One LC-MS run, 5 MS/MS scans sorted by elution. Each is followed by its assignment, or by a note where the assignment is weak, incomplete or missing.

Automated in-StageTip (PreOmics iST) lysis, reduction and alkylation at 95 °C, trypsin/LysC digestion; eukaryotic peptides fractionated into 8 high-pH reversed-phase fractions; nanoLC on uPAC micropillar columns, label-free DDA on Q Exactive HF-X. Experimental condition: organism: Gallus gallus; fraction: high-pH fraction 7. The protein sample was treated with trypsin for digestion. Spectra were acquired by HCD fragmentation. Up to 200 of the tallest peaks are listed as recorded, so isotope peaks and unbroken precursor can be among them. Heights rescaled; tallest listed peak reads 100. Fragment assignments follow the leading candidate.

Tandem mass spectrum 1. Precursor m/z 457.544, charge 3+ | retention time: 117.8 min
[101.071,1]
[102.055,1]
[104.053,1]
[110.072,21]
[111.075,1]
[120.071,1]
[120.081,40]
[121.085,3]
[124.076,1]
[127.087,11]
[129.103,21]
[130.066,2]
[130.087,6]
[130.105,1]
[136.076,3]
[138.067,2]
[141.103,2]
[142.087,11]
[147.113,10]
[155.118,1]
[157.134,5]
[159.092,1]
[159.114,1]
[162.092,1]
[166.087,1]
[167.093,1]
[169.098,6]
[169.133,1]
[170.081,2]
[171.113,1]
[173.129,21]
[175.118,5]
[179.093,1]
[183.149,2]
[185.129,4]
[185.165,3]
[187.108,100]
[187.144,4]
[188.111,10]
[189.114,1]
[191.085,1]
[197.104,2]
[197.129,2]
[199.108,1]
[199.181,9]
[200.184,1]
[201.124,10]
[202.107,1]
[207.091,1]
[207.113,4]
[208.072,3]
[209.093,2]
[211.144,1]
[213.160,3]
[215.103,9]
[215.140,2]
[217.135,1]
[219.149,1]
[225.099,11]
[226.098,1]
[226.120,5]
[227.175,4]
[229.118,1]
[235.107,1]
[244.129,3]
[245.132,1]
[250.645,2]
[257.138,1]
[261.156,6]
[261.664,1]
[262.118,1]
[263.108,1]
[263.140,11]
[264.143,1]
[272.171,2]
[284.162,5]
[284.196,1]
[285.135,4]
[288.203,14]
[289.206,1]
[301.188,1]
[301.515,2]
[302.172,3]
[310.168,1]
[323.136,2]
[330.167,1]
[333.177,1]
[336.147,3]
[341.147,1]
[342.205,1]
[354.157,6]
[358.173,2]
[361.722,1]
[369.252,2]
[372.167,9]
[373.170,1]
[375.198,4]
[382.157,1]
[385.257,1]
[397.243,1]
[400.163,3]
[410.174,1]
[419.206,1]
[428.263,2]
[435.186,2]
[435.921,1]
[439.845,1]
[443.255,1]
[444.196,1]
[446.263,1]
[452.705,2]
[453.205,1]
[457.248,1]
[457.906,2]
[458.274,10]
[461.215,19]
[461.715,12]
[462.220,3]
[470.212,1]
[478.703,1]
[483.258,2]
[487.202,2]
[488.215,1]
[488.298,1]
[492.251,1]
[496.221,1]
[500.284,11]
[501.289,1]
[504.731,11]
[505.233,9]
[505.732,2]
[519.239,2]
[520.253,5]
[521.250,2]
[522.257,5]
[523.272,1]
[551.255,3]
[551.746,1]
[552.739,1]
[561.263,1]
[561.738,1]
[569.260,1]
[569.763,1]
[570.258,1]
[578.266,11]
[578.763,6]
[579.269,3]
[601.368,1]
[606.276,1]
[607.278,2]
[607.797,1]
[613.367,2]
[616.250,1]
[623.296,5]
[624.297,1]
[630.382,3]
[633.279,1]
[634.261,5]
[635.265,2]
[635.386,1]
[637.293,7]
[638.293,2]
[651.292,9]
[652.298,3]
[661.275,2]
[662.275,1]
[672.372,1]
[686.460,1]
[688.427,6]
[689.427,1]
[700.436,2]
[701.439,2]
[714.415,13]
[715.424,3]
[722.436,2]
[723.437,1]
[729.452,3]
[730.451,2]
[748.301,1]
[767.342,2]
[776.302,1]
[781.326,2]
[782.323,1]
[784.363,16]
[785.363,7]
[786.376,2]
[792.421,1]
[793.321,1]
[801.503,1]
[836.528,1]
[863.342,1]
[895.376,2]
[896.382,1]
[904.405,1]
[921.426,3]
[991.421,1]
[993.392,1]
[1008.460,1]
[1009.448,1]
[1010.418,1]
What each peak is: 147.113 y1, 261.156 y2, 375.198 y3, 637.293 y5, 784.363 y6, 921.426 y7, 461.215 y7++, 1008.460 y8, 504.731 y8++, 578.266 y9++, 215.103 b2, 129.103 y1-H2O, 130.087 y1-NH3, 244.129 y2-NH3, 358.173 y3-NH3, 767.342 y6-NH3, 452.705 y7-NH3++, 991.421 y8-NH3, 496.221 y8-NH3++, 569.260 y9-H2O++, 187.108 a2, 197.104 int(SH-CO), 207.113 int(FS-CO), 225.099 int(SH), 235.107 int(FS), 257.138 int(HF-CO), 262.118 int(FN), 285.135 int(HF), 354.157 int(FSH-H2O), 372.167 int(FSH), 400.163 int(HFD), 410.174 int(FDF), 519.239 int(FSHF), 110.072 Imm-H, 120.081 Imm-F, 111.075 Imm-H M+1, 121.085 Imm-F M+1, 130.105 y1-H2O M+1, 188.111 a2 M+1, 189.114 a2 M+2, 245.132 y2-NH3 M+1, 373.170 int(FSH) M+1, 453.205 y7-NH3++ M+1, 461.715 y7++ M+1, 462.220 y7++ M+2, 505.233 y8++ M+1, 505.732 y8++ M+2, 569.763 y9-H2O++ M+1, 578.763 y9++ M+1, 579.269 y9++ M+2, 638.293 y5 M+1, 785.363 y6 M+1
Top hit: DVFSHFDFNNK selected as M+1, secure
Observed mass: 1369.610 Da (M+1 peak)

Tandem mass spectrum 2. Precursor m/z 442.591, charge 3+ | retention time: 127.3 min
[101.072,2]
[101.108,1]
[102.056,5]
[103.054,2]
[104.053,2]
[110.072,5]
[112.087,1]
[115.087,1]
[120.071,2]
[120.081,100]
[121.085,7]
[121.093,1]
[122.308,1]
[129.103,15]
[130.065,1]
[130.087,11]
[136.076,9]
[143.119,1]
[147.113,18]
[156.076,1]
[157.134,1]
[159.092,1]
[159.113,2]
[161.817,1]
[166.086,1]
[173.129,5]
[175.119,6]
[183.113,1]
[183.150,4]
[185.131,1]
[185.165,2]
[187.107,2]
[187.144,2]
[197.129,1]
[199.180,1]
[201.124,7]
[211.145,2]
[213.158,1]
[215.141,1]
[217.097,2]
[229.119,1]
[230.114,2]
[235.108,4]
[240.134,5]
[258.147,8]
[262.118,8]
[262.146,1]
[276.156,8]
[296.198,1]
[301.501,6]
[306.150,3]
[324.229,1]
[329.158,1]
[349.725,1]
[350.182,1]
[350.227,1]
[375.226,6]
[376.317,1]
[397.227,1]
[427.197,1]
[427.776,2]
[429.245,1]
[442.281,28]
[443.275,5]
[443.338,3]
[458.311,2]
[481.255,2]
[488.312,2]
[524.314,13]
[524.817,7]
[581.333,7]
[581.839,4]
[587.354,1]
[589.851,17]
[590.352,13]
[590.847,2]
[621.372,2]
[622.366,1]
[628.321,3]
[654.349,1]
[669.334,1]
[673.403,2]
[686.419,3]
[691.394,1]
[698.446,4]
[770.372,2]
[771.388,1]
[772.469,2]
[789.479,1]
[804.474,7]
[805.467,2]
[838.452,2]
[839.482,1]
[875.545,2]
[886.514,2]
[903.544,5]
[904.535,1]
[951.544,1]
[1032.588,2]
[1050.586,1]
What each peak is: 147.113 y1, 276.156 y2, 375.226 y3, 488.312 y4, 698.446 y6, 349.725 y6++, 427.776 y7++, 589.851 y10++, 628.321 b5, 838.452 b7, 951.544 b8, 129.103 y1-H2O, 130.087 y1-NH3, 258.147 y2-H2O, 306.150 b5-NH3++, 581.333 b10-H2O++, 217.097 a2, 183.150 int(PL-CO), 201.124 int(VE-CO), 211.145 int(PL), 229.119 int(VE), 324.229 int(PLI), 481.255 int(D(-18.01)NLR), 101.108 Imm-K, 102.056 Imm-E, 112.087 Imm-R-NH3, 120.081 Imm-F, 121.085 Imm-F M+1, 350.227 y6++ M+1, 581.839 b10-H2O++ M+1, 590.352 y10++ M+1
Top hit: FD(-18.01)NLRPLIVEK, probable
Observed mass: 1324.751 Da

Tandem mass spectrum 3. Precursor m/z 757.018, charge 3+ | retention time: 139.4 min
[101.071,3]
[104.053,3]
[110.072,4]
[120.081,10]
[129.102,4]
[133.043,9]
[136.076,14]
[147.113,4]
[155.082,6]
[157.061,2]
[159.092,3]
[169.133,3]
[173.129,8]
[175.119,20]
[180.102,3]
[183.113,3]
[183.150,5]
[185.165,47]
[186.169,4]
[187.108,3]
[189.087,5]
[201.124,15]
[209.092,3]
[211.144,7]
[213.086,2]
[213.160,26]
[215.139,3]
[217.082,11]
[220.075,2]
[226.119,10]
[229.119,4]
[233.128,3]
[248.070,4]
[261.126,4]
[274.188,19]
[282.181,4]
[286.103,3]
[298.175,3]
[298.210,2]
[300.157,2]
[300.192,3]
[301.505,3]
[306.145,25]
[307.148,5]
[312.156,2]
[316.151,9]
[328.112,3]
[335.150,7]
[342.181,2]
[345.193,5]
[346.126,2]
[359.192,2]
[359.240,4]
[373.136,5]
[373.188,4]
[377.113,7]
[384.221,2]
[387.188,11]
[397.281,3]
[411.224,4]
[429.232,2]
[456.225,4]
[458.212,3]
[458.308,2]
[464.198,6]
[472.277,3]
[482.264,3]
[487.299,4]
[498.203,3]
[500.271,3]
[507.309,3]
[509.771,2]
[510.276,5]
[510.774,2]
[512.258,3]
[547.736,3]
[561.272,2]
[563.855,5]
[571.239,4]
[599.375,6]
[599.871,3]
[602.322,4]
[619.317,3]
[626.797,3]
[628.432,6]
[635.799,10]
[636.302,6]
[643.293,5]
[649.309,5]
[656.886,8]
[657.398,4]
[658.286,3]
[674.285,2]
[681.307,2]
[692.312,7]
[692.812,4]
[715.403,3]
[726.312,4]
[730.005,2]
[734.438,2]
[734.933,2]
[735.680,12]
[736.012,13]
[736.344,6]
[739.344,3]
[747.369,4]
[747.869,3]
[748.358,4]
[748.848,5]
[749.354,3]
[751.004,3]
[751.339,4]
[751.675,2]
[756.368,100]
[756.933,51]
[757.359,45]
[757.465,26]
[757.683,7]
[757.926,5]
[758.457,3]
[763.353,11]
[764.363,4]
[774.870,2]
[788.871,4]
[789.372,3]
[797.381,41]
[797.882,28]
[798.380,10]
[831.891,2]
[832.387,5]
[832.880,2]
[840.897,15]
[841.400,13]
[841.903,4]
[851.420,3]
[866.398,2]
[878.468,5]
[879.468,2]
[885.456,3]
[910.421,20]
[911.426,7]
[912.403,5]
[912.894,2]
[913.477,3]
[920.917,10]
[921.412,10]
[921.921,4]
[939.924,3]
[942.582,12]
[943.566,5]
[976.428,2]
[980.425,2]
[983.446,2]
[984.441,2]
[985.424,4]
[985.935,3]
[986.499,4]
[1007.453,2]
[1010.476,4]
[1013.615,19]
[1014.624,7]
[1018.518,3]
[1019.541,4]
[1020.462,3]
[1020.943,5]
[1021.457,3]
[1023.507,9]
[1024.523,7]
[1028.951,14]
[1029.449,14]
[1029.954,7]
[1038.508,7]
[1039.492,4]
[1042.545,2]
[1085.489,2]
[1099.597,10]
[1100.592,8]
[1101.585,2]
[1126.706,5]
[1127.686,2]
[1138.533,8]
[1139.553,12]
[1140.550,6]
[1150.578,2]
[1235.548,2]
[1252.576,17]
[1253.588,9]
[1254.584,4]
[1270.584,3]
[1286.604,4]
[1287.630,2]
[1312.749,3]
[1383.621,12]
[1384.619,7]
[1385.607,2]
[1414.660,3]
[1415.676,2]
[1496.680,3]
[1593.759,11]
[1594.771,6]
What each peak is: 175.119 y1, 335.150 y2, 464.198 y3, 649.309 y4, 763.353 y5, 910.421 y6, 1023.507 y7, 512.258 y7++, 1138.533 y8, 1252.576 y9, 626.797 y9++, 1383.621 y10, 692.312 y10++, 748.848 y11++, 1593.759 y12, 797.381 y12++, 840.897 y13++, 920.917 y14++, 1028.951 y16++, 1085.489 y17++, 213.160 b2, 300.192 b3, 429.232 b4, 316.151 y4-H2O++, 1235.548 y9-NH3, 788.871 y12-NH3++, 831.891 y13-H2O++, 832.387 y13-NH3++, 912.403 y14-NH3++, 976.428 y15-H2O++, 282.181 b3-H2O, 411.224 b4-H2O, 658.286 b6-H2O, 185.165 a2, 173.129 int(LS-CO), 183.113 int(LS-H2O), 183.150 int(PL-CO), 189.087 int(SE-CO), 201.124 int(LS), 211.144 int(PL), 217.082 int(SE), 220.075 int(C(+57.02)S-CO), 229.119 int(DI), 248.070 int(C(+57.02)S), 298.175 int(SPL), 377.113 int(SEC(+57.02)), 456.225 int(PLMN), 104.053 Imm-M, 120.081 Imm-F, 133.043 Imm-C(cam), 186.169 a2 M+1, 692.812 y10++ M+1, 749.354 y11++ M+1, 764.363 y5 M+1, 789.372 y12-NH3++ M+1, 797.882 y12++ M+1, 798.380 y12++ M+2, 841.400 y13++ M+1, 841.903 y13++ M+2, 911.426 y6 M+1, 921.412 y14++ M+1, 921.921 y14++ M+2, 1029.449 y16++ M+1, 1029.954 y16++ M+2, 1253.588 y9 M+1, 1254.584 y9 M+2, 1384.619 y10 M+1, 1594.771 y12 M+1
Top hit: VLSEC(+57.02)SPLMNDIFNK(+57.02)EC(+57.02)R, probable
Observed mass: 2268.032 Da

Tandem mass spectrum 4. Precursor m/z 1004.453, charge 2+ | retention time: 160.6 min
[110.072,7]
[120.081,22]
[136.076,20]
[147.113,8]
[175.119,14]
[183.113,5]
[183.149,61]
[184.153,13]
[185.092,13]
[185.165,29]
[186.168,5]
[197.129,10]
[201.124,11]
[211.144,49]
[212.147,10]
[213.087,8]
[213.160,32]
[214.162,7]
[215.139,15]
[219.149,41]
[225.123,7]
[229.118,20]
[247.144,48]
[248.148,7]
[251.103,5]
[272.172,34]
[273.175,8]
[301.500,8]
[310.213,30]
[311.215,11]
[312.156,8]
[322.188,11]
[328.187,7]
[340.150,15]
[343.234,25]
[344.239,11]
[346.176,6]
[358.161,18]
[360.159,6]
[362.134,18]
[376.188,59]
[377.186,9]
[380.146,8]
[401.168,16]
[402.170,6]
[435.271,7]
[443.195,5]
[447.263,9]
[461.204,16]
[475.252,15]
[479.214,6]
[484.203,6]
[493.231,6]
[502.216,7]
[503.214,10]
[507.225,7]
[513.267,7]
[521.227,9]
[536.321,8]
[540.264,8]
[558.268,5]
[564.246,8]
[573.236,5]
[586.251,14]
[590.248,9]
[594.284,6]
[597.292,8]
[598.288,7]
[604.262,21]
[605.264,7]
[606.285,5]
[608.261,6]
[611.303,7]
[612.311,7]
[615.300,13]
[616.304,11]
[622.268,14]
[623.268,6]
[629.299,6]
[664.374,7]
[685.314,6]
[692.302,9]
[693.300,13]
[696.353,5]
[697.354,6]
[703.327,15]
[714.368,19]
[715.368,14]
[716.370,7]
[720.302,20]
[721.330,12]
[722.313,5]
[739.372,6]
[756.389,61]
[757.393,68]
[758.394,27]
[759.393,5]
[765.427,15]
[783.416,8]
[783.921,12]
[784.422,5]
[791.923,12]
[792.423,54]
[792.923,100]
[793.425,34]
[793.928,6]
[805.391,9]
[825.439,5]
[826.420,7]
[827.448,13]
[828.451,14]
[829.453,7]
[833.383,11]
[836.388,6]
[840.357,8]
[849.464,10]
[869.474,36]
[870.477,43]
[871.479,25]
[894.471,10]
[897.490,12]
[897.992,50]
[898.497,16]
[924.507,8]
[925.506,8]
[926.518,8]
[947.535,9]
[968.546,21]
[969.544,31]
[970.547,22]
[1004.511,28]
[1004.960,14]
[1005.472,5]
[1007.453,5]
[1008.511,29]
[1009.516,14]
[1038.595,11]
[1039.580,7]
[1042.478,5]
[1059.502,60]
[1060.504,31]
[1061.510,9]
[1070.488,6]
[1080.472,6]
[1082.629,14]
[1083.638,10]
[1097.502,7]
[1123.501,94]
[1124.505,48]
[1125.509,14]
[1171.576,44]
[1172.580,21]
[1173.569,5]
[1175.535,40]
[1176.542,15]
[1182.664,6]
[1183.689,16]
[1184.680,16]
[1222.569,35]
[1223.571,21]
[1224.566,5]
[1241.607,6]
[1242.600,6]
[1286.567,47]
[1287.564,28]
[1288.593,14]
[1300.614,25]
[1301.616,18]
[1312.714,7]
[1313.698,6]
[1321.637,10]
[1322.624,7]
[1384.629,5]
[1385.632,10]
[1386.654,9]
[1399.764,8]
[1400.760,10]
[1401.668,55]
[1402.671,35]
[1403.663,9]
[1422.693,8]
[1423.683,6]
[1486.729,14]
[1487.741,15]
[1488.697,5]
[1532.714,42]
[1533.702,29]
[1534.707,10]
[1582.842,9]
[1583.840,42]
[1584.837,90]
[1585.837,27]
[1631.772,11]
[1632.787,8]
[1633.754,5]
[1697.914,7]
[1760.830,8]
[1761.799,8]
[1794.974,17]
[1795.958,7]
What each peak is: 175.119 y1, 693.300 y6, 840.357 y7, 1123.501 y9, 1286.567 y10, 358.161 b3, 521.227 b4, 622.268 b5, 721.330 b6, 1385.632 b11, 629.299 y6-CH4SO, 1059.502 y9-CH4SO, 1222.569 y10-CH4SO, 1321.637 y11-CH4SO, 225.123 b2-H2O, 340.150 b3-H2O, 503.214 b4-H2O, 604.262 b5-H2O, 703.327 b6-H2O, 215.139 a2, 493.231 a4, 120.081 Imm-F, 136.076 Imm-Y, 605.264 b5-H2O M+1, 623.268 b5 M+1, 1060.504 y9-CH4SO M+1, 1061.510 y9-CH4SO M+2, 1124.505 y9 M+1, 1125.509 y9 M+2, 1223.571 y10-CH4SO M+1, 1224.566 y10-CH4SO M+2, 1287.564 y10 M+1
Top hit: EIDYTVYPWFAGNM(+15.99)ER selected as M+1, secure
Observed mass: 2006.891 Da (M+1 peak)

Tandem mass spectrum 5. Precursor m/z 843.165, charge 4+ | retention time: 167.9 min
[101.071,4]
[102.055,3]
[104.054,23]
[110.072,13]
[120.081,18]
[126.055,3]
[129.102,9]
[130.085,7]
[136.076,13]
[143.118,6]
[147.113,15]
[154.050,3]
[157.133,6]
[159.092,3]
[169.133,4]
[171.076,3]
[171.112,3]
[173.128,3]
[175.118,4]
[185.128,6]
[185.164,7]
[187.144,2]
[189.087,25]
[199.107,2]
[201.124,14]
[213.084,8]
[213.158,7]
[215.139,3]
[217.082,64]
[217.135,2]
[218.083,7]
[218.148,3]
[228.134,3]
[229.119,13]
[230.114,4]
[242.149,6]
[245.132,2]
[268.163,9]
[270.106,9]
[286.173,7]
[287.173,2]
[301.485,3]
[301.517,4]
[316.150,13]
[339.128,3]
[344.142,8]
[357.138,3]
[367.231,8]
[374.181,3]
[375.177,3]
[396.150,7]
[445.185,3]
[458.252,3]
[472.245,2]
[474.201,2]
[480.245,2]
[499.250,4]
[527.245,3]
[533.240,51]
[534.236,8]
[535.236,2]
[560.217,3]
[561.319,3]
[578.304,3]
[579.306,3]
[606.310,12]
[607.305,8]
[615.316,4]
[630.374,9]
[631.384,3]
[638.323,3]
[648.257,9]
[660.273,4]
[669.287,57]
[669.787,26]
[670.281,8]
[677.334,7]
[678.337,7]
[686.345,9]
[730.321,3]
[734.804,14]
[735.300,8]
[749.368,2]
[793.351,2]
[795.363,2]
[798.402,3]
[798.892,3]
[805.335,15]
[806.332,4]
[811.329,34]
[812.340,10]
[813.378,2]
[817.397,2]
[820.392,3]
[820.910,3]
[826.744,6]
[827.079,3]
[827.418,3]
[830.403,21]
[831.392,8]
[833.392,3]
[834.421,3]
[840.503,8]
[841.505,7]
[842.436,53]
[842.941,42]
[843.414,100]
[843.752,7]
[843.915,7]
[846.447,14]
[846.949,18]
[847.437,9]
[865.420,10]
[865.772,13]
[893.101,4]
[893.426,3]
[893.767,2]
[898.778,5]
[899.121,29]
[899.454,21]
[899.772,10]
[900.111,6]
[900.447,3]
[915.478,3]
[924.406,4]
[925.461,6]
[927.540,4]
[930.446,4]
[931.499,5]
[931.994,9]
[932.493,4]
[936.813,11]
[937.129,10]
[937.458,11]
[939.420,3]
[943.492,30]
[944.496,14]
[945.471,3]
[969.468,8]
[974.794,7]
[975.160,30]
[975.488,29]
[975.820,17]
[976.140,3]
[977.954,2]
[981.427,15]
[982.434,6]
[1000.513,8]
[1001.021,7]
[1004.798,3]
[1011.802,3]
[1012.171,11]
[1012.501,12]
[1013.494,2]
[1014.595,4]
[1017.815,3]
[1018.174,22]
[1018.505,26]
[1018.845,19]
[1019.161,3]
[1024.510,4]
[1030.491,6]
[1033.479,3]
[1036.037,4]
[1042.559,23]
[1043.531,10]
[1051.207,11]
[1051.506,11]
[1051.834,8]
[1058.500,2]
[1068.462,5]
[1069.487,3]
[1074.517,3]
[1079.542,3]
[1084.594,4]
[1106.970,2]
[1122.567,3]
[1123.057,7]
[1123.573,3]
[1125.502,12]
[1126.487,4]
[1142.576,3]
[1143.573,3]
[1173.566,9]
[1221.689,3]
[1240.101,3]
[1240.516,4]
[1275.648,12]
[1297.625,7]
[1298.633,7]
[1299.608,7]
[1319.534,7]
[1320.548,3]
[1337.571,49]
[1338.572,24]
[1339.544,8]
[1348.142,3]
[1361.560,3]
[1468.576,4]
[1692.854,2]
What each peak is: 147.113 y1, 630.374 y6, 840.503 y8, 927.540 y9, 846.447 y16++, 931.499 y18++, 1122.567 y22++, 826.744 y24+++, 898.778 y26+++, 1017.815 y29+++, 217.082 b2, 316.150 b3, 445.185 b4, 560.217 b5, 1030.491 b20++, 129.102 y1-H2O, 130.085 y1-NH3, 977.954 b19-H2O++, 189.087 a2, 101.071 Imm-Q, 102.055 Imm-E, 110.072 Imm-H, 120.081 Imm-F, 218.083 b2 M+1, 827.079 y24+++ M+1, 827.418 y24+++ M+2, 841.505 y8 M+1, 846.949 y16++ M+1, 931.994 y18++ M+1, 932.493 y18++ M+2
Top hit: SEVEDLTDSFSSAHGIPSLSQDHSPIPLSSVK selected as M+3, favoured or SEVEDLTDSFSSAHGIPSLSQ(+0.98)DHSPIPLSSVK selected as M+2, outside chance
Either deamidation, or the instrument picked a heavier isotope.
Observed mass: 3368.631 Da (M+3 peak)